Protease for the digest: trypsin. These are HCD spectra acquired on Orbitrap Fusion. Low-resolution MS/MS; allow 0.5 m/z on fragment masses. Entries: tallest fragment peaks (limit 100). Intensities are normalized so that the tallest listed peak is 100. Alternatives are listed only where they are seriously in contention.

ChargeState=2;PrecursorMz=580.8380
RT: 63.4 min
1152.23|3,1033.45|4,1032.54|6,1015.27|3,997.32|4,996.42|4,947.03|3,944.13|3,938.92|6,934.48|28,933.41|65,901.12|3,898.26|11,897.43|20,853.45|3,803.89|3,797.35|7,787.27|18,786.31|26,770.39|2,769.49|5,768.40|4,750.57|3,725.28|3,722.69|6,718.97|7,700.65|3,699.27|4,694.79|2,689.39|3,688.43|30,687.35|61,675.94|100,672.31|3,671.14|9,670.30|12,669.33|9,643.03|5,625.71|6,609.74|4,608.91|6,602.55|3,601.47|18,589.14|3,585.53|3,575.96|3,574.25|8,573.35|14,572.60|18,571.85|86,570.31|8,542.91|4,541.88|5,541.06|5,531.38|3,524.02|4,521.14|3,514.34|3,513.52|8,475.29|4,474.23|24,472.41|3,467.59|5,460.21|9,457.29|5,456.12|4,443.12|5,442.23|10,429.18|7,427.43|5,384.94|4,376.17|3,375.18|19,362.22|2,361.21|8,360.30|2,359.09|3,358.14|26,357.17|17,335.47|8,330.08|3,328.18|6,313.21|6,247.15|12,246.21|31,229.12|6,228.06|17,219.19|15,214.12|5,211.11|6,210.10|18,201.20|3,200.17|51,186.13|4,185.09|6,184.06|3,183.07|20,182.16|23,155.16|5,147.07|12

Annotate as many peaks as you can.
y1 +K	147.07
y2 +V	246.21
y5 +VVE	573.35
y6 +N	687.35
y8 +FV	933.41
y9 +V	1032.54
b2 +QV	228.06
b2-H2O	210.10
b5-H2O	570.31
b8-H2O	897.43
b9-H2O	996.42
a2	200.17
b3-H2O or y3-H2O	357.17
b3-NH3 or y3-NH3	358.14
b3 or y3	375.18
b4 or y4	474.23
b6-H2O or y6-H2O	669.33
b6-NH3 or y6-NH3	670.30
b7 or y7	786.31
precursor-H2O++	571.85
precursor-NH3++	572.60
y6 isotope	688.43
b8-H2O isotope	898.26
y8 isotope	934.48
y9 isotope	1033.45

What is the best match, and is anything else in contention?
1. QVFVNVVEVK - 0.99